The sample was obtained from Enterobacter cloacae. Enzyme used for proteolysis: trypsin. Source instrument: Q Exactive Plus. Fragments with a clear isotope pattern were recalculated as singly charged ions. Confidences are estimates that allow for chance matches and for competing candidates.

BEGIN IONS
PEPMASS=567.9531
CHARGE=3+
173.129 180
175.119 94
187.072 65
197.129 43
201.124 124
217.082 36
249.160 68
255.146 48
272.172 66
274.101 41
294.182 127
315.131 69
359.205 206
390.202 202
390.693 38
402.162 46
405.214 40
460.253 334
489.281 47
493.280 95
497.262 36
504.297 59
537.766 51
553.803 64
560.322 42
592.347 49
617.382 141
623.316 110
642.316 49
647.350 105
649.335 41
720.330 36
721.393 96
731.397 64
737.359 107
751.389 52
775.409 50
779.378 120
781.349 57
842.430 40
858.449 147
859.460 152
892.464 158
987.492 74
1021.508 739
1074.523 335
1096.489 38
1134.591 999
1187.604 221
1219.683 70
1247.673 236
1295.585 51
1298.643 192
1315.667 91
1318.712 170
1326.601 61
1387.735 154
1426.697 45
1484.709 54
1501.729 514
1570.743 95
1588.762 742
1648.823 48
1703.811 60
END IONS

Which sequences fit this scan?
LSGEQLSEHEVAQFK 0.99

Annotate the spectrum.
a2 173.129
b2 201.124
internal SGE 274.101
y2 294.182
internal GEQ 315.131
internal SGEQ 402.162
y3-NH3 405.214
y4 493.280
y9²⁺ 537.766
y5 592.347
y11-H2O²⁺ 649.335
y6 721.393
y7 858.449
y8 987.492
y9 1074.523
y10 1187.604
y11-NH3 1298.643
y11 1315.667
y12-H2O 1426.697
y13-NH3 1484.709
y13 1501.729
y14-H2O 1570.743
y14 1588.762

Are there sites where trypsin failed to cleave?
No missed cleavages.

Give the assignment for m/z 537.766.
Peak m/z 537.766 -> y9²⁺: the last 9 residues (SEHEVAQFK), charge 2+.